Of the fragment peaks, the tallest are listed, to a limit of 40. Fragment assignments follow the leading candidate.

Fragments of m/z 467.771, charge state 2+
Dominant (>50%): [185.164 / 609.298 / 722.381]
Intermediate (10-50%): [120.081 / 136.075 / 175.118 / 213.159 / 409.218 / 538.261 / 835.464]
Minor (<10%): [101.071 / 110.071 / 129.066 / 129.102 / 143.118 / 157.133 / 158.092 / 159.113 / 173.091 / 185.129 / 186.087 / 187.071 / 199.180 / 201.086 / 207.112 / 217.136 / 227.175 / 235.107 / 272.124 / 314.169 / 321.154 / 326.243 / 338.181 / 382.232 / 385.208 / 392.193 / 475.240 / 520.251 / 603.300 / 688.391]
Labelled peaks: 175.118 [y1]; 338.181 [y2]; 409.218 [y3]; 538.261 [y4]; 609.298 [y5]; 722.381 [y6]; 835.464 [y7]; 213.159 [b2]; 326.243 [b3]; 158.092 [y1-NH3]; 321.154 [y2-NH3]; 392.193 [y3-NH3]; 520.251 [y4-H2O]; 185.164 [a2]; 157.133 [internal-LA-CO]; 173.091 [internal-AE-CO]; 185.129 [internal-LA]; 199.180 [internal-LL-CO]; 201.086 [internal-AE]; 207.112 [internal-AY-CO]; 227.175 [internal-LL]; 235.107 [internal-AY]; 272.124 [internal-AEA]; 314.169 [internal-LAE]; 385.208 [internal-LAEA]; 136.075 [immonium Y]
Peptide call: VLLAEAYR
Confidence: high
Other contenders: -
Theoretical neutral mass: 933.5284 Da | Cleavages seen: 7 of 7 | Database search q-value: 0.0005

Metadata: The digestion used trypsin. Mass spectrometer: Q Exactive.